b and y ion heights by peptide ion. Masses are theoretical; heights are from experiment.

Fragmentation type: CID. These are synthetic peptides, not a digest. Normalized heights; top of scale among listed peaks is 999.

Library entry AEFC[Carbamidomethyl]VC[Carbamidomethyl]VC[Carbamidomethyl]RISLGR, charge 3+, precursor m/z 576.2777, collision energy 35
763.873, int 999 "y12++"
690.339, int 327 "y11++"
560.789, int 304 "y9++"
691.804, int 113 "b11++"
610.324, int 107 "y10++"
201.087, int 82 "b2"
480.774, int 77 "y8++"
431.240, int 66 "y7++"
432.257, int 50 "y4"
648.288, int 35 "b10++"
607.254, int 35 "b5"
173.116, int 31 "y3++"
348.155, int 29 "b3"
508.186, int 27 "b4"
351.224, int 22 "y6++"
545.341, int 22 "y5"
591.746, int 21 "b9++"
767.285, int 18 "b6"
828.394, int 17 "y13++"
866.354, int 13 "b7"
345.224, int 8 "y3"
1026.384, int 5 "b8"
232.140, int 4 "y2"
748.346, int 4 "b12++"
175.119, int 3 "y1"
960.541, int 2 "y8"
1182.485, int 1 "b9"
273.174, int 1 "y5++"
861.472, int 1 "y7"

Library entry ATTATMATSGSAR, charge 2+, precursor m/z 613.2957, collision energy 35
649.326, int 999 "y7"
578.289, int 977 "y6"
390.210, int 938 "y4"
477.242, int 699 "y5"
881.415, int 581 "y9"
780.367, int 515 "y8"
577.265, int 447 "b6"
527.253, int 355 "y11++"
836.382, int 319 "b9"
749.350, int 285 "b8"
648.302, int 256 "b7"
333.188, int 212 "y3"
980.435, int 134 "b11"
446.225, int 130 "b5"
952.452, int 130 "y10"
893.403, int 117 "b10"
345.177, int 100 "b4"
246.156, int 97 "y2"
1053.499, int 84 "y11"
1051.472, int 78 "b12"
476.729, int 53 "y10++"
441.211, int 46 "y9++"
274.140, int 27 "b3"
175.119, int 25 "y1"
325.167, int 12 "y7++"
173.092, int 11 "b2"

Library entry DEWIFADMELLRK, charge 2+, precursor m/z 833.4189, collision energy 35
1122.598, int 999 "y9"
789.465, int 690 "y6"
711.384, int 488 "y11++"
975.529, int 469 "y8"
431.156, int 414 "b3"
904.492, int 311 "y7"
775.905, int 295 "y12++"
544.240, int 203 "b4"
1235.682, int 190 "y10"
691.309, int 136 "b5"
529.382, int 125 "y4"
658.425, int 115 "y5"
618.344, int 98 "y10++"
762.346, int 85 "b6"
877.373, int 75 "b7"
1519.725, int 71 "b12"
416.298, int 49 "y3"
1008.413, int 47 "b8"
1137.456, int 38 "b9"
760.366, int 35 "b12++"
303.214, int 34 "y2"
1250.540, int 26 "b10"
488.268, int 22 "y8++"
245.077, int 20 "b2"
1421.761, int 19 "y11"
1363.624, int 18 "b11"
395.236, int 11 "y6++"

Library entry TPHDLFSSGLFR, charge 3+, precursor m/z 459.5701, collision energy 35
492.293, int 999 "y4"
443.209, int 652 "b8++"
579.325, int 601 "y5"
322.187, int 410 "y2"
333.682, int 410 "y6++"
435.271, int 369 "y3"
290.166, int 298 "y5++"
666.357, int 286 "y6"
711.346, int 262 "b6"
451.194, int 253 "b4"
356.177, int 239 "b6++"
528.261, int 227 "b10++"
798.378, int 189 "b7"
175.119, int 178 "y1"
399.693, int 176 "b7++"
589.801, int 150 "y10++"
199.108, int 148 "b2"
246.650, int 138 "y4++"
407.216, int 119 "y7++"
564.278, int 74 "b5"
471.719, int 70 "b9++"
218.139, int 44 "y3++"
282.642, int 39 "b5++"
336.167, int 26 "b3"
942.432, int 26 "b9"
885.410, int 22 "b8"
463.758, int 19 "y8++"
638.328, int 18 "y11++"
226.100, int 13 "b4++"
813.425, int 11 "y7"
1055.516, int 3 "b10"
926.509, int 3 "y8"

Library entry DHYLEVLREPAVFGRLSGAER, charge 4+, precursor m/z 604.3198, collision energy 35
629.346, int 999 "y17+++"
253.093, int 738 "b2"
416.156, int 403 "b3"
747.387, int 282 "b20+++"
694.868, int 269 "y13++"
632.336, int 171 "y6"
632.676, int 171 "b16+++"
513.772, int 155 "b8++"
553.309, int 148 "y15+++"
658.283, int 140 "b5"
519.252, int 121 "y5"
661.686, int 120 "b17+++"
529.241, int 106 "b4"
870.436, int 101 "b7"
546.301, int 100 "y10++"
662.338, int 99 "b11++"
757.352, int 97 "b6"
767.082, int 82 "y20+++"
581.820, int 71 "y11++"
785.407, int 70 "b13++"
1026.537, int 59 "b8"
432.220, int 58 "y4"
175.119, int 48 "y1"
208.582, int 39 "b3++"
788.437, int 36 "y7"
420.567, int 36 "y12+++"
496.767, int 35 "y9++"
772.918, int 34 "y14++"
829.460, int 34 "y15++"
626.820, int 33 "b10++"
423.233, int 26 "y8++"
523.940, int 18 "b13+++"
418.216, int 17 "b10+++"
943.516, int 17 "y17++"
1155.579, int 17 "b9"
388.216, int 16 "y11+++"
992.527, int 15 "y9"
441.895, int 14 "b11+++"
329.645, int 13 "b5++"
375.199, int 13 "y3"
304.162, int 12 "y2"
394.722, int 11 "y7++"
435.721, int 11 "b7++"
463.581, int 10 "y13+++"
845.459, int 9 "y8"
364.537, int 9 "y10+++"
1056.055, int 9 "b19++"
316.672, int 9 "y6++"
1020.537, int 8 "b18++"
263.484, int 7 "y7+++"
331.514, int 7 "y9+++"
948.510, int 6 "b16++"
260.130, int 5 "y5++"
1120.577, int 4 "b20++"
891.968, int 4 "b15++"
282.491, int 3 "y8+++"
265.124, int 3 "b4++"
216.614, int 3 "y4++"
1081.589, int 3 "y19++"
1091.596, int 2 "y10"
1323.669, int 2 "b11"
1252.632, int 1 "b10"
1422.738, int 1 "b12"
1388.728, int 1 "y13"

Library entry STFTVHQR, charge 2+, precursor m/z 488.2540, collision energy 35
394.214, int 999 "y6++"
440.236, int 630 "y3"
640.353, int 490 "y5"
787.421, int 329 "y6"
539.305, int 314 "y4"
303.178, int 253 "y2"
673.330, int 160 "b6"
437.203, int 144 "b4"
444.738, int 137 "y7++"
801.389, int 77 "b7"
175.119, int 65 "y1"
320.680, int 59 "y5++"
189.087, int 53 "b2"
401.198, int 51 "b7++"
336.155, int 36 "b3"
270.156, int 36 "y4++"
536.271, int 30 "b5"
337.169, int 5 "b6++"
888.469, int 2 "y7"

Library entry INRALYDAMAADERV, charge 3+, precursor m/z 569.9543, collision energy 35
524.766, int 999 "b9++"
589.294, int 836 "y5"
396.189, int 832 "y7++"
731.420, int 759 "b6"
489.221, int 743 "y9++"
660.331, int 726 "y6"
518.257, int 653 "y4"
560.284, int 636 "b10++"
795.888, int 499 "b14++"
791.372, int 458 "y7"
595.803, int 368 "b11++"
459.246, int 286 "b8++"
653.316, int 283 "b12++"
403.230, int 220 "y3"
330.669, int 203 "y6++"
366.214, int 201 "b6++"
917.484, int 167 "b8"
384.235, int 167 "b3"
431.708, int 158 "y8++"
717.838, int 142 "b13++"
274.187, int 139 "y2"
455.272, int 116 "b4"
423.727, int 98 "b7++"
862.409, int 83 "y8"
977.436, int 78 "y9"
846.447, int 59 "b7"
662.814, int 55 "y12++"
1048.524, int 43 "b9"
740.864, int 31 "y13++"
627.295, int 21 "y11++"
228.134, int 13 "b2"
228.140, int 13 "b4++"
570.753, int 8 "y10++"
295.151, int 4 "y5++"
1119.562, int 2 "b10"
202.119, int 2 "y3++"

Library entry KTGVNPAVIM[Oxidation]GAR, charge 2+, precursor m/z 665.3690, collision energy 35
830.455, int 999 "y8"
944.498, int 455 "y9"
601.322, int 387 "y12++"
1201.636, int 222 "y12"
1100.588, int 222 "y11"
563.297, int 220 "y5"
880.525, int 220 "b9"
767.441, int 203 "b8"
500.283, int 181 "b5"
386.240, int 157 "b4"
733.403, int 77 "y7"
550.798, int 68 "y11++"
450.213, int 54 "y4"
303.178, int 45 "y3"
1155.619, int 39 "b12"
230.150, int 39 "b2"
578.313, int 38 "b12++"
1043.567, int 36 "y10"
597.336, int 35 "b6"
415.731, int 31 "y8++"
384.224, int 28 "b8++"
1027.560, int 28 "b10"
299.171, int 26 "b6++"
440.766, int 25 "b9++"
367.205, int 24 "y7++"
522.287, int 23 "y10++"
287.171, int 17 "b3"
668.373, int 9 "b7"
246.156, int 9 "y2"
1084.582, int 7 "b11"